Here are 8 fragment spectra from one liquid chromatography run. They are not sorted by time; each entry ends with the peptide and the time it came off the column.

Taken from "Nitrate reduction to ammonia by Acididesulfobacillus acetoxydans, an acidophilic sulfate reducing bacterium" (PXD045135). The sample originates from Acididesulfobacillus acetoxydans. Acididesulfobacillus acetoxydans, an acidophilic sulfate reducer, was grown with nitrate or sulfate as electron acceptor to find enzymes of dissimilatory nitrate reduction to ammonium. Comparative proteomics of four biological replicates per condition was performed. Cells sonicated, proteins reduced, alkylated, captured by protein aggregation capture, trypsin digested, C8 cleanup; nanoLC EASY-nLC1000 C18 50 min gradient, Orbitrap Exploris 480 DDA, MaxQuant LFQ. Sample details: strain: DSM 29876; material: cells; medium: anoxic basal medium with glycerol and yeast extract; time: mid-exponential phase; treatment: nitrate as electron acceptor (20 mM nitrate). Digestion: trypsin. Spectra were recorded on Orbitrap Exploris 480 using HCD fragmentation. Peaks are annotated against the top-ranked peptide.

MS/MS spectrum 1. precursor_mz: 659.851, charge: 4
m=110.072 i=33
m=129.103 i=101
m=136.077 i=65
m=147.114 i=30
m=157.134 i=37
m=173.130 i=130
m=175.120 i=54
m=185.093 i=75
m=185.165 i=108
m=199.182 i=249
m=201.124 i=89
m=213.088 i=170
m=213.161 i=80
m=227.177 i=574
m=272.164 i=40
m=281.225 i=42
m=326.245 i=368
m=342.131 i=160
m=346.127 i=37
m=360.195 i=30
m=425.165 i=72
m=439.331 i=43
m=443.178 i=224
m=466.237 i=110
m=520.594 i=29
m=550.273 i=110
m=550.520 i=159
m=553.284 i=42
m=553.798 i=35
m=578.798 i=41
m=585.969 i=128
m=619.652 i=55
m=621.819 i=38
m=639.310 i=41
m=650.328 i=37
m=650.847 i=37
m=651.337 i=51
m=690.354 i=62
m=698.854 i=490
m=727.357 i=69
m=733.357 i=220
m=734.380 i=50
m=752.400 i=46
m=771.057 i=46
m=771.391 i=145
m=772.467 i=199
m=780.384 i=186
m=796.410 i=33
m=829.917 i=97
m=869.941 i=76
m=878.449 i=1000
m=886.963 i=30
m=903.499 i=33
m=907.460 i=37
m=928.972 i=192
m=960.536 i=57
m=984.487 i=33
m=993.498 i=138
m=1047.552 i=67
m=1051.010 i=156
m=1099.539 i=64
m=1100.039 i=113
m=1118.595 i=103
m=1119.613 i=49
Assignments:
110.072 → immonium H
136.077 → immonium Y
175.120 → y1
185.093 → internal PD-CO
185.165 → internal LV-CO
199.182 → a2
213.088 → internal PD
213.161 → internal LV
227.177 → b2
272.164 → internal TIG
326.245 → b3
342.131 → internal PDE
346.127 → internal DET
360.195 → internal PVY
439.331 → b4
443.178 → internal PDET
466.237 → y13+++
520.594 → y14+++
553.284 → y10++
585.969 → y16+++
619.652 → y17+++
621.819 → y11++
650.328 → y12++
698.854 → y13++
733.357 → y20+++
771.057 → y21+++
771.391 → y14-H2O++
780.384 → y14++
829.917 → y15++
869.941 → y16-NH3++
878.449 → y16++
928.972 → y17++
960.536 → b9-H2O
984.487 → y18-H2O++
993.498 → y18++
1051.010 → y19++
1099.539 → y20++
1100.039 → y20++ M+1
Sequence: LLVLPDETPVYPGHGESTTIGRER (very high, 99%)
RT (min): 25.0

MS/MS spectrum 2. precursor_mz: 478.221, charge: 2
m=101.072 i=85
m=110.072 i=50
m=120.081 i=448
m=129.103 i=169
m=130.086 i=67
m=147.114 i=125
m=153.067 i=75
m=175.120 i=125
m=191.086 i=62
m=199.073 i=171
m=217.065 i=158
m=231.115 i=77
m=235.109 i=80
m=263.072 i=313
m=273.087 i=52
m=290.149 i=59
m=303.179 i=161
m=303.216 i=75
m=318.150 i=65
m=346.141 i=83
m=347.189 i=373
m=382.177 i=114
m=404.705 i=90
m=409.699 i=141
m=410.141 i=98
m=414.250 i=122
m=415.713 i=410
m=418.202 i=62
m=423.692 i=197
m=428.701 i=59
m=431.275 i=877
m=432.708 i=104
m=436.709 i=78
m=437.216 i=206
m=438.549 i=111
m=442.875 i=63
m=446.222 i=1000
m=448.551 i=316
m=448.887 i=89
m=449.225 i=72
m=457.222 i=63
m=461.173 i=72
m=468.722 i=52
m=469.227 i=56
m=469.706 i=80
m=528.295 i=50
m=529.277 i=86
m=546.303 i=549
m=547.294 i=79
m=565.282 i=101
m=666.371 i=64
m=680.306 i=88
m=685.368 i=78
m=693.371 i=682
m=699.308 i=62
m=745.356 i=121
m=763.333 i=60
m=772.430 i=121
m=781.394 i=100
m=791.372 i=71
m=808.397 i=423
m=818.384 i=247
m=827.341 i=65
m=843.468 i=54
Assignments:
101.072 → immonium Q
120.081 → immonium F
129.103 → y1-H2O
130.086 → y1-NH3
147.114 → y1
199.073 → b2-CH4SO
263.072 → b2
303.216 → y2
346.141 → b3-CH4SO
347.189 → y5++
404.705 → y6++
410.141 → b3
414.250 → y3-NH3
431.275 → y3
446.222 → prec-CH4SO++
461.173 → b4-CH4SO
469.706 → prec-NH3++
528.295 → y4-H2O
529.277 → y4-NH3
546.303 → y4
693.371 → y5
791.372 → y6-NH3
808.397 → y6
Sequence: M(ox)DFDQRK (very high, 99%)
RT (min): 5.5

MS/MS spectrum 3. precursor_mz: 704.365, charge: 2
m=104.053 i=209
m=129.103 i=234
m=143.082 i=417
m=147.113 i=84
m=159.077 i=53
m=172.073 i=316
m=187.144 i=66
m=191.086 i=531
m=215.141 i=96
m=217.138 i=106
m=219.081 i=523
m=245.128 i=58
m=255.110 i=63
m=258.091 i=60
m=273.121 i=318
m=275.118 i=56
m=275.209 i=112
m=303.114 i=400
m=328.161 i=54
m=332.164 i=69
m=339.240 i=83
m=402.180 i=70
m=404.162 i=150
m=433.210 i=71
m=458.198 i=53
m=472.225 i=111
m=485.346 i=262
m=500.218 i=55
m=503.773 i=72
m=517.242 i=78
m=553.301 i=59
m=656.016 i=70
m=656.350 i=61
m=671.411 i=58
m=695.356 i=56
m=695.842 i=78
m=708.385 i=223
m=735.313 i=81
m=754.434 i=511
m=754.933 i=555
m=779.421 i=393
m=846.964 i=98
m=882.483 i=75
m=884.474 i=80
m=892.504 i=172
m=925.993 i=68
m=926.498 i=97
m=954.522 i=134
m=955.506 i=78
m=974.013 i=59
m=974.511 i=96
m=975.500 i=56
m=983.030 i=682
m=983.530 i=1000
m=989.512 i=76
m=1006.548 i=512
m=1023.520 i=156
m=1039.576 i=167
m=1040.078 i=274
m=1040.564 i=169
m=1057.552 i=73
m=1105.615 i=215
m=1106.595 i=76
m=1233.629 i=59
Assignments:
104.053 → immonium M
129.103 → y1-H2O
147.113 → y1
172.073 → b2
275.118 → a3
303.114 → b3
402.180 → b4
503.773 → y9++
695.356 → prec-H2O++
695.842 → prec-NH3++
708.385 → y6
779.421 → y7
892.504 → y8
989.512 → y9-NH3
1006.548 → y9
1105.615 → y10
Sequence: GNMVNLAGYRGQK (very high, 99%)
Another precursor seems to contribute: SMITGNMIGGSAGQPPKKDEAAGEPLKK (4+, m/z 703.87): b2 219.081, y2 275.209, b3 332.164, b4 433.210, y4 485.346, y6 671.411, y10 1057.552
RT (min): 15.3

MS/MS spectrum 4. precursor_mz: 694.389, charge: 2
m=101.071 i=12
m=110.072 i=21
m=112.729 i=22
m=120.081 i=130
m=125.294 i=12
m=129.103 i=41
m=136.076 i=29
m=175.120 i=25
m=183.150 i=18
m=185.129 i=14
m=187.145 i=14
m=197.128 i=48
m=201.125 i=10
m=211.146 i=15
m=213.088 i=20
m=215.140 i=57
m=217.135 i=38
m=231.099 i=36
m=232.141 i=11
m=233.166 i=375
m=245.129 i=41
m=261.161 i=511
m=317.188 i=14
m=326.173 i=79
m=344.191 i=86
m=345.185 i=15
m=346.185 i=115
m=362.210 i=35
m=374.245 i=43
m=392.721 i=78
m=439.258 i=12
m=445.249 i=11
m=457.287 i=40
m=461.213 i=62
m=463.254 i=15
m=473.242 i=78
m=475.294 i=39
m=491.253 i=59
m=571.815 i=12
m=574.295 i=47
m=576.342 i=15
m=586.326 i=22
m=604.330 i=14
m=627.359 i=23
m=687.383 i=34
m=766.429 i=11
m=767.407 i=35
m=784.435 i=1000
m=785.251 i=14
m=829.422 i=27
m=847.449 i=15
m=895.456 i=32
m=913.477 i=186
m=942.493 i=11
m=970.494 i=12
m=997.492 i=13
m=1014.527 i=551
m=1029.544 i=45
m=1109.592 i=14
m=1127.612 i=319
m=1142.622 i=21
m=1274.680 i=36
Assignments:
120.081 → immonium F
175.120 → y1
183.150 → internal PL-CO
187.145 → internal IT-CO
197.128 → internal IT-H2O
211.146 → internal PL
213.088 → internal TE-H2O
215.140 → internal IT
231.099 → internal TE
232.141 → y2
233.166 → a2
261.161 → b2
344.191 → y6++
346.185 → y3
362.210 → internal FIT
374.245 → b3
392.721 → y7++
439.258 → internal PLLD
457.287 → b4-H2O
461.213 → y4
475.294 → b4
491.253 → internal FITE
574.295 → y5
586.326 → b5-H2O
687.383 → y6
766.429 → y7-H2O
767.407 → y7-NH3
784.435 → y7
913.477 → y8
997.492 → y9-NH3
1014.527 → y9
1109.592 → y10-H2O
1127.612 → y10
1274.680 → y11
Sequence: IFITEPLLDNGR (very high, 99%)
RT (min): 30.7

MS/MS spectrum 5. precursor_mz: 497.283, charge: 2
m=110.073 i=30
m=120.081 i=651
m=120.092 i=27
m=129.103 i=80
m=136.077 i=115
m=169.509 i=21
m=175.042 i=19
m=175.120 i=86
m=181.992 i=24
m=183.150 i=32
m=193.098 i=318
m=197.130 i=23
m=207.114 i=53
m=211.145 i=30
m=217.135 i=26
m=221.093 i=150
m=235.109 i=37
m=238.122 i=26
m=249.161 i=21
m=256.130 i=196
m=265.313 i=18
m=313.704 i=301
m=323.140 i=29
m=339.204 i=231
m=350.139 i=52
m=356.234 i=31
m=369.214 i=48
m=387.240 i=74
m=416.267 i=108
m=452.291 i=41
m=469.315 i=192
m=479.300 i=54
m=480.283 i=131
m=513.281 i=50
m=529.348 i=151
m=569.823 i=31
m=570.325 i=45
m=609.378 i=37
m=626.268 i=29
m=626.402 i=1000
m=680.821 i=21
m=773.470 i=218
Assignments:
120.081 → immonium F
136.077 → immonium Y
175.120 → y1
183.150 → internal PL-CO
193.098 → a2
211.145 → internal PL
221.093 → b2
313.704 → y5++
339.204 → internal PLQ
387.240 → y6++
416.267 → y3
452.291 → internal PLQL
529.348 → y4
609.378 → y5-NH3
626.402 → y5
773.470 → y6
Sequence: GYFPLQLR (very high, 99%)
RT (min): 29.5

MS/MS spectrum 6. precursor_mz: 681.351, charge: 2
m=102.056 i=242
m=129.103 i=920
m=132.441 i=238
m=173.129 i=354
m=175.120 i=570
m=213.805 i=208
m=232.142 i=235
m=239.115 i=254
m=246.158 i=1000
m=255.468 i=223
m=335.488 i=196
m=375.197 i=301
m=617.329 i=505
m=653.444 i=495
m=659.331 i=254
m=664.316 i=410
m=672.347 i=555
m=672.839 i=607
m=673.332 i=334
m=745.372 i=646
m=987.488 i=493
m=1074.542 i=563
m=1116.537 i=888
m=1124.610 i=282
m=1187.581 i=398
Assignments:
102.056 → immonium E
175.120 → y1
246.158 → y2
375.197 → y3
617.329 → y5
672.347 → prec-H2O++
672.839 → prec-NH3++
745.372 → b6
987.488 → b8
1074.542 → y9
1116.537 → b9
1187.581 → b10
Sequence: MRTNLELEEAR (very high, 99%)
RT (min): 14.3

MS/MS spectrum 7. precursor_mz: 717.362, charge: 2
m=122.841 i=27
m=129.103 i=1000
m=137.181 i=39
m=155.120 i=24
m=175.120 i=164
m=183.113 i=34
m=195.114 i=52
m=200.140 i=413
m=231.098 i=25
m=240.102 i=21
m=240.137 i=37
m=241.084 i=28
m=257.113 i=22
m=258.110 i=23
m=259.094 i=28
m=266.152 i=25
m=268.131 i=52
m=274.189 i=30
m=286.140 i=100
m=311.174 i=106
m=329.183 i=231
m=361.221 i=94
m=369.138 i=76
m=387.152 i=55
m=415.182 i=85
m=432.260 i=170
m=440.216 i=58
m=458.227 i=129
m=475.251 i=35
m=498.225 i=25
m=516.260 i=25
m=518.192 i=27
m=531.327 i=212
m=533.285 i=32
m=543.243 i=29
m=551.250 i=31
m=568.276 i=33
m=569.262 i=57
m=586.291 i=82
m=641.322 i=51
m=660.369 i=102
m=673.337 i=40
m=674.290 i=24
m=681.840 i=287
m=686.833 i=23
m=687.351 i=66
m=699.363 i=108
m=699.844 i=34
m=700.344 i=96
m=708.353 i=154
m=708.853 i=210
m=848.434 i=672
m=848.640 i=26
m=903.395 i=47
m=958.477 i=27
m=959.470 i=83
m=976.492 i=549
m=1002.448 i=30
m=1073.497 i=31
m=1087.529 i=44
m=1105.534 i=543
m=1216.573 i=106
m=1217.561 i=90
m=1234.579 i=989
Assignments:
175.120 → y1
183.113 → b2-NH3
200.140 → b2
231.098 → internal EE-CO
241.084 → internal EE-H2O
258.110 → internal EQ
259.094 → internal EE
268.131 → internal GEV-H2O
274.189 → y2
286.140 → internal GEV
311.174 → b3-H2O
329.183 → b3
361.221 → y3
387.152 → internal EEQ
432.260 → y4
440.216 → b4-H2O
458.227 → b4
518.192 → internal EEQM
531.327 → y5
568.276 → b5-H2O
569.262 → b5-NH3
586.291 → b5
660.369 → y6
681.840 → y12++
708.353 → prec-H2O++
708.853 → prec-NH3++
848.434 → y8
903.395 → b8
958.477 → y9-H2O
959.470 → y9-NH3
976.492 → y9
1073.497 → b10
1087.529 → y10-H2O
1105.534 → y10
1216.573 → y11-H2O
1217.561 → y11-NH3
1234.579 → y11
Sequence: AKEEQMGEVASVR (very high, 99%)
RT (min): 10.0

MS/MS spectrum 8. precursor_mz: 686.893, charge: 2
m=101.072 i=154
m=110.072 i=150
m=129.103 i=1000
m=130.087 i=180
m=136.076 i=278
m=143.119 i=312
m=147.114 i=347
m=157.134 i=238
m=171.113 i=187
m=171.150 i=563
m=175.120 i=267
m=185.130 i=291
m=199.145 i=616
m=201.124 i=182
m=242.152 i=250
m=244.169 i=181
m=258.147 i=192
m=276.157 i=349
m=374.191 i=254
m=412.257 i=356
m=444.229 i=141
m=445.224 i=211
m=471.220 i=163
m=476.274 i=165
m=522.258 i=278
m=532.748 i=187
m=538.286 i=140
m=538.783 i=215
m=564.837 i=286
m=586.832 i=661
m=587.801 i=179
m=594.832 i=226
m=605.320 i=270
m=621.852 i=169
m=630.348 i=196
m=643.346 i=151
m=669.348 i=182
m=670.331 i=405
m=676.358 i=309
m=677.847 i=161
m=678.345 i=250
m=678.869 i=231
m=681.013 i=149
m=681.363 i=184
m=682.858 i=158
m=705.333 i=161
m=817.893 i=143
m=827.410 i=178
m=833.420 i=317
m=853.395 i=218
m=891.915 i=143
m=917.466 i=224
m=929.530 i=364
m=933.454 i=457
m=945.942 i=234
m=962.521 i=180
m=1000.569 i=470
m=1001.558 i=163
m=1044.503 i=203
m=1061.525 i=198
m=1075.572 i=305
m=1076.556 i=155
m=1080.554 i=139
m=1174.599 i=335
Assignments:
129.103 → y1-H2O
130.087 → y1-NH3
147.114 → y1
157.134 → a2
185.130 → b2
258.147 → y2-H2O
276.157 → y2
412.257 → b4
476.274 → y4
538.286 → y9++
594.832 → y10++
605.320 → y5
630.348 → y11++
833.420 → y7
1075.572 → y9
Sequence: LAINKDLETVEK (very high, 99%)
Another precursor seems to contribute: VVLQEQASELEK (2+, m/z 686.87): b2 199.145, y6 676.358, y8 933.454, y9 1061.525, y10 1174.599
RT (min): 18.0